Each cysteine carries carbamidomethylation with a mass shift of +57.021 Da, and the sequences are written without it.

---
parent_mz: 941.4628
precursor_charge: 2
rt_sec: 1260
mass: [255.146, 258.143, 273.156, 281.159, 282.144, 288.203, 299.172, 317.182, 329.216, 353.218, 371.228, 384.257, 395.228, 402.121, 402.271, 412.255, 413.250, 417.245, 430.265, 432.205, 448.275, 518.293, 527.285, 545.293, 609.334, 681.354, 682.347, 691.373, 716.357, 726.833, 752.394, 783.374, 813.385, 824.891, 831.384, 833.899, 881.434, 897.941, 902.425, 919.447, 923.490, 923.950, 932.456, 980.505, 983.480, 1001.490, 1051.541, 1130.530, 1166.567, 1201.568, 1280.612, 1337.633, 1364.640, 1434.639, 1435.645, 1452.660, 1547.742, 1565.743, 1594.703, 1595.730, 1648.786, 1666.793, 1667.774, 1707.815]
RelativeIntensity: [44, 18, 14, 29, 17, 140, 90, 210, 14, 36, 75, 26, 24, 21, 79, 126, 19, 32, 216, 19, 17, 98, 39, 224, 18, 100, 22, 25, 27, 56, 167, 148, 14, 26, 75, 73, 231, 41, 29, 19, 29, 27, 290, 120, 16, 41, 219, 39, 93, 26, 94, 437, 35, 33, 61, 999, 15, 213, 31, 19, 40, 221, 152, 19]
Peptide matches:
1. SKTIN(deam)GNDAVEAYTELR [99%]
Error: -0.3 ppm | Backbone bonds with an ion: 16 of 16 | Residues whose order the peaks leave open: none
Marked peaks: 1452.66 [y13], 1337.63 [y12], 932.46 [parent-H2O²⁺], 881.43 [y7], 545.29 [b5], 1666.79 [y15], 1051.54 [y9], 430.27 [b4], 1565.74 [y14], 317.18 [b3], 752.39 [y6], 783.37 [y14²⁺], 288.20 [y2], 412.26 [b4-H2O], 980.51 [y8], 681.35 [y5], 518.29 [y4], 1280.61 [y11], 1166.57 [y10], 299.17 [b3-H2O], 402.27 [a4], 831.38 [b8], 833.90 [y15²⁺], 1435.65 [y13-NH3], 726.83 [y13²⁺], 1001.49 [b10], 897.94 [y16²⁺], 1648.79 [y15-H2O], 527.29 [b5-H2O], 1130.53 [b11], 1364.64 [b13], 1434.64 [y13-H2O], 417.25 [y3], 902.43 [b9], 716.36 [b7], 824.89 [y15-H2O²⁺], 1201.57 [b12], 1707.82 [b16], 983.48 [b10-H2O], 1547.74 [y14-H2O]

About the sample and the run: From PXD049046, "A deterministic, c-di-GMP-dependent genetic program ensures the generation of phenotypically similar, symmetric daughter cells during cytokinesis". Sample organism: Myxococcus xanthus. The sample: material: cells; treatment: biotin 100 µM and cephalexin 35 µg/ml; time: 4 h; medium: 1% CTT liquid medium; extract: streptavidin enrichment of biotinylated proteins, on-bead tryptic digest. Enzymatic digestion was performed using trypsin. Instrument: Orbitrap Exploris 480; fragmentation: HCD.